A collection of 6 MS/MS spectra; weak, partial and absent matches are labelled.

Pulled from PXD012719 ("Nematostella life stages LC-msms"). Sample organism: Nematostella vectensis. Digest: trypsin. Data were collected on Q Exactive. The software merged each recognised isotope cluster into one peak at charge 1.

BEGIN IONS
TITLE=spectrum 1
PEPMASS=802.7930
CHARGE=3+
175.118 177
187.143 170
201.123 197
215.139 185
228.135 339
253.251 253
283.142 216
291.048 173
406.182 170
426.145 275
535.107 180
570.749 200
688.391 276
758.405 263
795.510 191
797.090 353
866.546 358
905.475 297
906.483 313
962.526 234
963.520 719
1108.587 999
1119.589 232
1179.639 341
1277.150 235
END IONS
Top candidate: IRAILLDAFTIAGSDEVTFILK
Confidence in the match: 0.60
Annotated peaks:
- 187.143: y3^2
- 795.510: b7
- 866.546: b8
- 1108.587: y10
- 1179.639: y11

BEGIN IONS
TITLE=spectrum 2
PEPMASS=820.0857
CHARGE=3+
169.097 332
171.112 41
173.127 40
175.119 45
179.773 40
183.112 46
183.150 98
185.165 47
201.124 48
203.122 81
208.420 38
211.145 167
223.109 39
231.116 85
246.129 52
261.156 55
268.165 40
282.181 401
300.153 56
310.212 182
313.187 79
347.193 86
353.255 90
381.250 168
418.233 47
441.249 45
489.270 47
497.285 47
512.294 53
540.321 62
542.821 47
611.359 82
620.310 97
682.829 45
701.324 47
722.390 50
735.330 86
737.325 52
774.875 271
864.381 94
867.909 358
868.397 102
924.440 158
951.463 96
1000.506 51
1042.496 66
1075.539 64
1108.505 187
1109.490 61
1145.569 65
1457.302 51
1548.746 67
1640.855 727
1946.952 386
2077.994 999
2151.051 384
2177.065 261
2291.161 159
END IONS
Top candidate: APLVMVIGEPSKQLMEDMAAAEK
Confidence in the match: 0.99
Chemical formula: C106H180N26O34S3; Precursor error: +1.4 ppm; Bond coverage: 15 of 22; Species: Nematostella vectensis
Annotated peaks:
- 169.097: b2
- 171.112: IG internal
- 183.150: PL-CO internal
- 203.122: VM-CO internal
- 211.145: PL internal
- 231.116: VM internal
- 282.181: b3
- 300.153: IGE internal
- 310.212: PLV internal
- 313.187: PSK internal
- 347.193: y3
- 353.255: a4
- 381.250: b4
- 418.233: y4
- 441.249: PSKQ internal
- 489.270: y5
- 512.294: b5
- 540.321: PLVMV internal
- 611.359: b6
- 620.310: y6
- 682.829: y12^2
- 735.330: y7
- 774.875: y14^2
- 864.381: y8
- 867.909: y16^2
- 924.440: y17^2
- 1108.505: y10
- 1145.569: y21^2
- 1548.746: y14
- 1946.952: y18
- 2077.994: y19
- 2177.065: y20

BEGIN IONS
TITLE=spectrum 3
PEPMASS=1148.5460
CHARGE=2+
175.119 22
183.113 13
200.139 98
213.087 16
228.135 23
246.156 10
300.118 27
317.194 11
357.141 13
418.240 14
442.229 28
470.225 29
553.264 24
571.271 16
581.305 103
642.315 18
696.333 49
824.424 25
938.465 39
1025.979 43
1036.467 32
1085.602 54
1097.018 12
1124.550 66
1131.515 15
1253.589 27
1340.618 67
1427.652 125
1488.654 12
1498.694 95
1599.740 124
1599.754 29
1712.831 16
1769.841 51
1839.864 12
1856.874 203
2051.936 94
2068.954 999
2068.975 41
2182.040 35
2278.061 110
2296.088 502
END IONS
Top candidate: NIPDSGLTASSEWNKDYTAAR
Confidence in the match: 0.99
Chemical formula: C98H150N28O36; Precursor error: +0.3 ppm; Bond coverage: 19 of 20; Species: Nematostella vectensis
Annotated peaks:
- 175.119: y1
- 200.139: a2
- 213.087: PD internal
- 228.135: b2
- 246.156: y2
- 300.118: PDS internal
- 317.194: y3
- 357.141: PDSG internal
- 418.240: y4
- 470.225: PDSGL internal
- 571.271: PDSGLT internal
- 581.305: y5
- 696.333: y6
- 824.424: y7
- 938.465: y8
- 1025.979: b19^2
- 1124.550: y9
- 1253.589: y10
- 1340.618: y11
- 1427.652: y12
- 1498.694: y13
- 1599.740: y14
- 1712.831: y15
- 1769.841: y16
- 1839.864: y17-NH3
- 1856.874: y17
- 2051.936: y19-NH3
- 2068.954: y19
- 2182.040: y20
- 2296.088: precursor

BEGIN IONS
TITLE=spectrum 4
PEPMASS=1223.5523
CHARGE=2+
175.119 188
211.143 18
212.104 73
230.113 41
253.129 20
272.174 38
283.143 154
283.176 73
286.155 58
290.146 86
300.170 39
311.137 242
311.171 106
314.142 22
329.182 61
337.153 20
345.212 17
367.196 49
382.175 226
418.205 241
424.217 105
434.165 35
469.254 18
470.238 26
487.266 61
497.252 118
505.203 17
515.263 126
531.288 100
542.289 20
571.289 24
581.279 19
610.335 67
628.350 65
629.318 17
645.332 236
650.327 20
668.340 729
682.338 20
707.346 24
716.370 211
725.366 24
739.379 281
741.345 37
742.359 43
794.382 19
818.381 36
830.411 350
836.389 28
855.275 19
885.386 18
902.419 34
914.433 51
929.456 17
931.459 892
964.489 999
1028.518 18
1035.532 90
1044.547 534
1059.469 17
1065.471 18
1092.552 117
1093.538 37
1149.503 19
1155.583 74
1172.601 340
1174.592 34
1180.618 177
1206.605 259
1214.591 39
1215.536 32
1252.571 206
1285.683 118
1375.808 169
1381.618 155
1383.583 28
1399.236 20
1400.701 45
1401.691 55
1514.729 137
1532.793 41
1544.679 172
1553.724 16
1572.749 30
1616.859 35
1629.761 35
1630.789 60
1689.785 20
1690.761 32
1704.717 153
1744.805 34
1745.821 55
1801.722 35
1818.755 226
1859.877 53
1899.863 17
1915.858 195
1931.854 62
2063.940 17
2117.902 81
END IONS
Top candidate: AGTVWINC(cam)YEC(cam)GAPQAPFGGYK
Confidence in the match: 0.99
Chemical formula: C110H156N28O32S2; Precursor error: +0.8 ppm; Bond coverage: 16 of 21
Annotated peaks:
- 212.104: b3-H2O
- 230.113: b3
- 311.171: b4-H2O
- 329.182: b4
- 367.196: y3
- 424.217: y4
- 487.266: a5
- 497.252: b5-H2O
- 515.263: b5
- 571.289: y5
- 610.335: b6-H2O
- 628.350: b6
- 668.340: y6
- 725.366: b7-NH3
- 739.379: y7
- 885.386: b8-NH3
- 902.419: b8
- 964.489: y9
- 1035.532: y10
- 1059.469: y18^2
- 1065.471: b9
- 1092.552: y11
- 1252.571: y12
- 1381.618: y13
- 1544.679: y14
- 1704.717: y15
- 1801.722: y16-NH3
- 1818.755: y16
- 1931.854: y17
- 2117.902: y18

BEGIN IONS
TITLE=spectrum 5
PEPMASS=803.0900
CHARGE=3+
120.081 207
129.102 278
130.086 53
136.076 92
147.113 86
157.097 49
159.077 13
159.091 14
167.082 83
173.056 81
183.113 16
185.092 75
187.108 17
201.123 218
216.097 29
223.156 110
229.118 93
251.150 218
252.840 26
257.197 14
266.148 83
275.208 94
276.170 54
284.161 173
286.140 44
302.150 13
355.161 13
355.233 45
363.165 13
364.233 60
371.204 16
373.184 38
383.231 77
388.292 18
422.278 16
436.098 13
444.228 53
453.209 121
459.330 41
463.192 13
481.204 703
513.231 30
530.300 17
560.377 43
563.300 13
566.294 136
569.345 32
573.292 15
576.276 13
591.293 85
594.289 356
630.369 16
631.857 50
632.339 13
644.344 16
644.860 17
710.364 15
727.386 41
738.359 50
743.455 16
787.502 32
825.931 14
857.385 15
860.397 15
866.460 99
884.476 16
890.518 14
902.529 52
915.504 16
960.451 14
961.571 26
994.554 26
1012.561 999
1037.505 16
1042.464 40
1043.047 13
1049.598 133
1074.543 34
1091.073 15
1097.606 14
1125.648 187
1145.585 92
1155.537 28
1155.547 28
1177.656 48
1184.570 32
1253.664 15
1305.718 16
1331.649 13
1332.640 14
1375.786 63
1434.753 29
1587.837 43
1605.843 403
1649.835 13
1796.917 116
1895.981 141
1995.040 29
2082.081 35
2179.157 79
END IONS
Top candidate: VEPSVVFNTEQQFDNLTALKK
Confidence in the match: 0.99
Chemical formula: C108H171N27O35; Precursor error: +2.1 ppm; Bond coverage: 17 of 20; Species: Nematostella vectensis
Annotated peaks:
- 120.081: imm F
- 129.102: y1-H2O
- 130.086: y1-NH3
- 147.113: y1
- 201.123: a2
- 229.118: b2
- 257.197: y2-H2O
- 266.148: PSV-H2O internal
- 275.208: y2
- 284.161: PSV internal
- 363.165: FNT internal
- 383.231: PSVV internal
- 388.292: y3
- 459.330: y4
- 530.300: PSVVF internal
- 560.377: y5
- 644.344: PSVVFN internal
- 787.502: y7
- 902.529: y8
- 1049.598: y9
- 1145.585: y20-H2O^2
- 1177.656: y10
- 1305.718: y11
- 1434.753: y12
- 1649.835: y14
- 1796.917: y15
- 1895.981: y16
- 1995.040: y17
- 2082.081: y18
- 2179.157: y19

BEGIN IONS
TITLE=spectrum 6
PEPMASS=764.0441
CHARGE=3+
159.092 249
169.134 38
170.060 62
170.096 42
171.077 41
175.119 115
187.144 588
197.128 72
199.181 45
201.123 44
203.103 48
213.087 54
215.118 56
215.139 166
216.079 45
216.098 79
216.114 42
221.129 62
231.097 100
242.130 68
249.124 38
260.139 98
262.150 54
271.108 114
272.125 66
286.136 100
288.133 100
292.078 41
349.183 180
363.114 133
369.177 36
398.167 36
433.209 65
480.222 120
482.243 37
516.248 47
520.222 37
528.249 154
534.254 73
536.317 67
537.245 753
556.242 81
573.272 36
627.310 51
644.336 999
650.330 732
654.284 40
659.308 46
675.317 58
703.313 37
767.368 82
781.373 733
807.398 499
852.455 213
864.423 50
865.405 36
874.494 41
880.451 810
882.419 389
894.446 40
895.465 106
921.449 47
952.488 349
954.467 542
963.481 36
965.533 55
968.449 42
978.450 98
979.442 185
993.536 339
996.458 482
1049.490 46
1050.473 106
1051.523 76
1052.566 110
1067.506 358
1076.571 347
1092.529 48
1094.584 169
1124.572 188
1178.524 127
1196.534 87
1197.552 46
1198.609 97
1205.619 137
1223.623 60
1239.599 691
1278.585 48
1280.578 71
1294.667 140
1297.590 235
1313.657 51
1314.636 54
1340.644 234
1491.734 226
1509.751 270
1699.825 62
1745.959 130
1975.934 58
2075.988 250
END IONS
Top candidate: TITSTSGESLDFVGPFDNKFK
Confidence in the match: 0.90
Chemical formula: C103H156N24O35; Precursor error: -2.6 ppm; Bond coverage: 7 of 20; Species: Nematostella vectensis
Annotated peaks:
- 187.144: a2
- 197.128: b2-H2O
- 215.139: b2
- 536.317: y4
- 895.465: y7
- 952.488: y8
- 1198.609: y10
- 1313.657: y11
- 1699.825: y15
- 2075.988: y19